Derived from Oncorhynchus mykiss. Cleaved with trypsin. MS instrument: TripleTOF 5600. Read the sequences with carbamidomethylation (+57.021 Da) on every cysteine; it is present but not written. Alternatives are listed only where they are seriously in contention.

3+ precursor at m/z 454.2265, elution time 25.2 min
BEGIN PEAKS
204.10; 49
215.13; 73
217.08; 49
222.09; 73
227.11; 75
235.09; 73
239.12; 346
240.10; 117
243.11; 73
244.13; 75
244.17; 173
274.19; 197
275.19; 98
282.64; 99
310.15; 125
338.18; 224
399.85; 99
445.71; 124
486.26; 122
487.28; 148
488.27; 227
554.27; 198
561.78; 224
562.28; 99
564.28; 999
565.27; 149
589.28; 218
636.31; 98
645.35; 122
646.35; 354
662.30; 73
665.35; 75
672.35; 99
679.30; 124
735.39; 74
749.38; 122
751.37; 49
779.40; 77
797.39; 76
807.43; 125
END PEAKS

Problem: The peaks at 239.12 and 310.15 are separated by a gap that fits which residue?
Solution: A gap of 71.03 fits alanine (A), residue mass 71.04.

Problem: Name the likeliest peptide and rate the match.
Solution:
1. THALMKDPEYR 0.99

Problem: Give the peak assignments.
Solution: y(2) at 338.18, y(4) at 564.28, y(4)^2 at 282.64, y(5) at 679.30, y(9)^2 at 561.78, b(2) at 239.12, b(3) at 310.15, b(5) at 554.27, b(7) at 797.39, b(6)-NH3 at 665.35, b(7)-H2O at 779.40, int(KD) at 244.13